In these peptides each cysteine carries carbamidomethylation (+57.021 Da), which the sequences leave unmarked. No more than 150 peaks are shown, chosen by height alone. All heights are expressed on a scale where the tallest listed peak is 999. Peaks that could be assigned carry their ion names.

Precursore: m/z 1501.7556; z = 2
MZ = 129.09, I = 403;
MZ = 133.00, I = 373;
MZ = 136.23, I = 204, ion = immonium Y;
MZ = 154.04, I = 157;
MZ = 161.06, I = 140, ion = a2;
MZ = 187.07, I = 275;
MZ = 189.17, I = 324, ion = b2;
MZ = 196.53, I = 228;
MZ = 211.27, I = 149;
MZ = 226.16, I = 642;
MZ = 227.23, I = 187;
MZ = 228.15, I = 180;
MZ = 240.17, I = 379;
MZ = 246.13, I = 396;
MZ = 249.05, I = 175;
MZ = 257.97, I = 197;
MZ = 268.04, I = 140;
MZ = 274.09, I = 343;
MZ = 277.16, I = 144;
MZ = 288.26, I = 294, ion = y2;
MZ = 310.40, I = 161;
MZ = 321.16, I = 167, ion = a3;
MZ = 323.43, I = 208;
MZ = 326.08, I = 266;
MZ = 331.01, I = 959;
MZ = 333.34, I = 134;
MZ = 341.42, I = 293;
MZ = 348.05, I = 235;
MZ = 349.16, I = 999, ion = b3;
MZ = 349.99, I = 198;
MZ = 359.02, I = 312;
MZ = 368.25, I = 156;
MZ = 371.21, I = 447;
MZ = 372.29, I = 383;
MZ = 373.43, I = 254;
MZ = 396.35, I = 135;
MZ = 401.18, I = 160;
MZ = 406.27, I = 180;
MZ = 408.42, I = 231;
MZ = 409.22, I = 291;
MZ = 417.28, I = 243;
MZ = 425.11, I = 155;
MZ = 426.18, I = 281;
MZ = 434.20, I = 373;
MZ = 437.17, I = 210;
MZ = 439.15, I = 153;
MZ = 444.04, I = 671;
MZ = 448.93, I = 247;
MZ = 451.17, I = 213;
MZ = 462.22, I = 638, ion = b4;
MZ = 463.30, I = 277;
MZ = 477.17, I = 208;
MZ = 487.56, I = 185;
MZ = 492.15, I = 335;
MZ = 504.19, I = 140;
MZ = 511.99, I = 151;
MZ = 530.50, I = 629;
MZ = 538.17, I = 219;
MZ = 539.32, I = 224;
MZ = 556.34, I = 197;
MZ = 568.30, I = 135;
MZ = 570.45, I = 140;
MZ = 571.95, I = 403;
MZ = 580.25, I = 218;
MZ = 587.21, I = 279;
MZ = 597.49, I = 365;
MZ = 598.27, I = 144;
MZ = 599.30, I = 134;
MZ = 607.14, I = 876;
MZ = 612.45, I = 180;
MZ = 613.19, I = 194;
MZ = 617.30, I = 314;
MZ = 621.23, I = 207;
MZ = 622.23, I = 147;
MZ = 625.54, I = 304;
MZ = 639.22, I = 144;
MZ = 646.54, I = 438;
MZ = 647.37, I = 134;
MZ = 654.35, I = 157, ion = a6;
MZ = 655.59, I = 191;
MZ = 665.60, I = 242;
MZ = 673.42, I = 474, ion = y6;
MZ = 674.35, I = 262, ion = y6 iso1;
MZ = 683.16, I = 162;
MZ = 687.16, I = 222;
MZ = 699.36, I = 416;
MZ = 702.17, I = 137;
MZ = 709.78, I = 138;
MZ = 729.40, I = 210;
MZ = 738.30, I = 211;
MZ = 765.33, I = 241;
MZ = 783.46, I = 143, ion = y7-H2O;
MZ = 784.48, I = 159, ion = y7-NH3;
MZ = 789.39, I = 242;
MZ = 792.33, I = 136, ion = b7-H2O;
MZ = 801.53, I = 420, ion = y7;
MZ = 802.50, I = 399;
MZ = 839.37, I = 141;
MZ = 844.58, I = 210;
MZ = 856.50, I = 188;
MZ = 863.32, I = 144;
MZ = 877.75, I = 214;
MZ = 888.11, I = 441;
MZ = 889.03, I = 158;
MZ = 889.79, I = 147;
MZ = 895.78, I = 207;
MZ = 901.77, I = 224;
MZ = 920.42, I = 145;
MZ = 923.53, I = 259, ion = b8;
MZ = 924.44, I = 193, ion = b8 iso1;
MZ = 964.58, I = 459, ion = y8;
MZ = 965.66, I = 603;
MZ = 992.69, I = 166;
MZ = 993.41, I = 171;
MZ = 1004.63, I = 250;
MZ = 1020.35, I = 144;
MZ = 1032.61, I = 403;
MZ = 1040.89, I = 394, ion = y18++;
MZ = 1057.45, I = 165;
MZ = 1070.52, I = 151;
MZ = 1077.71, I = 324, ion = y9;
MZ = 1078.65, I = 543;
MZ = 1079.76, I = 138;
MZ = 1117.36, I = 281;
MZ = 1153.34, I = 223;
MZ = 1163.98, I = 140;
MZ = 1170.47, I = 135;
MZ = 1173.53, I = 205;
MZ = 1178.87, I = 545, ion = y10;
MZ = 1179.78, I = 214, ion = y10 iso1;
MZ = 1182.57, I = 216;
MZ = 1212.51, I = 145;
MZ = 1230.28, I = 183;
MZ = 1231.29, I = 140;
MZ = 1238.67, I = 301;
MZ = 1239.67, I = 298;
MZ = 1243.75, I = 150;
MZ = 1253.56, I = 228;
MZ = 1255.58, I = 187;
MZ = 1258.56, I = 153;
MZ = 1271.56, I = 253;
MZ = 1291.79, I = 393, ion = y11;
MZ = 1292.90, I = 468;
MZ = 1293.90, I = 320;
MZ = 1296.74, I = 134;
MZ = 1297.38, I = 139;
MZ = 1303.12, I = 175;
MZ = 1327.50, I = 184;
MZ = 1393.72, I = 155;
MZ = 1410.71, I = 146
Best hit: STCLYGQLPKFEDGDLTLYQSNAILR (prob. 0.90)
Mods: only the fixed ones | Explained intensity: 19% | Cleavages seen: 11 of 25 | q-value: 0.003 | Residues the ladder does not order: S1-T2, Y5-L8, P9-D15, S21-I24, L25-R26

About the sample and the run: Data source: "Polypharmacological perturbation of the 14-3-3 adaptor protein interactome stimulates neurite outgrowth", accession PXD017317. The sample is from Rattus norvegicus. Sample details: material: cortical neuron lysate; time: 7 days in vitro; extract: GST-14-3-3 epsilon pull-down. Protease for the digest: trypsin. Instrument | Orbitrap Fusion. Fragments were measured at unit resolution, so match them within 0.5 m/z.